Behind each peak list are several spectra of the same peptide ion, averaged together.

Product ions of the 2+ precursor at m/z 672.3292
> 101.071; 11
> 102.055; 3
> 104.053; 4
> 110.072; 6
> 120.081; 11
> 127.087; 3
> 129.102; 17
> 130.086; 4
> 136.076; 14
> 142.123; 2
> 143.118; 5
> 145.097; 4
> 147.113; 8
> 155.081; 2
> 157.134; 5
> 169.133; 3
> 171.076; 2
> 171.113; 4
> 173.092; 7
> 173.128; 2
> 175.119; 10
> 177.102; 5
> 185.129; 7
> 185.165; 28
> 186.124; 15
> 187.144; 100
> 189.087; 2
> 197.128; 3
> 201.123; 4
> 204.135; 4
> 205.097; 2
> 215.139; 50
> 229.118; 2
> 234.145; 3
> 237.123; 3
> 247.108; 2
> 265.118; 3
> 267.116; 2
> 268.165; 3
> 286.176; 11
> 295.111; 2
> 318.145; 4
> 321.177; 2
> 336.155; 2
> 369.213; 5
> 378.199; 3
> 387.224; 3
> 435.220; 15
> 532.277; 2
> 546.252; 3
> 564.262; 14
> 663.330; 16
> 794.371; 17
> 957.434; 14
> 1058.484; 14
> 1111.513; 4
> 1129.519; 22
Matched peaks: 102.055 Imm-E, 104.053 Imm-M, 129.102 y1-H2O, 130.086 y1-NH3, 136.076 Imm-Y, 145.097 int. AT-CO, 147.113 y1, 155.081 int. AT-H2O, 157.134 int. LA-CO, 173.092 int. AT, 185.129 int. LA, 187.144 a2, 197.128 b2-H2O, 201.123 int. VE-CO, 215.139 b2, 229.118 int. VE, 234.145 y2, 237.123 int. TY-CO, 247.108 int. TY-H2O, 265.118 int. TY, 267.116 int. YM-CO, 268.165 b3-H2O, 286.176 b3, 295.111 int. YM, 318.145 int. ATY-H2O, 321.177 y3, 336.155 int. ATY, 369.213 b4-H2O, 378.199 y4, 387.224 b4, 435.220 y5, 532.277 b5-H2O, 546.252 y6-H2O, 564.262 y6, 663.330 y7, 794.371 y8, 957.434 y9, 1058.484 y10, 1111.513 y11-H2O, 1129.519 y11
Leading candidate: TLATYMVEGGSSK, probability 99%
Explained intensity: 78%
Cleavages seen: 11 of 12
Species: Escherichia coli

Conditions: This sample is of Escherichia coli origin. Fragmentation mode: HCD.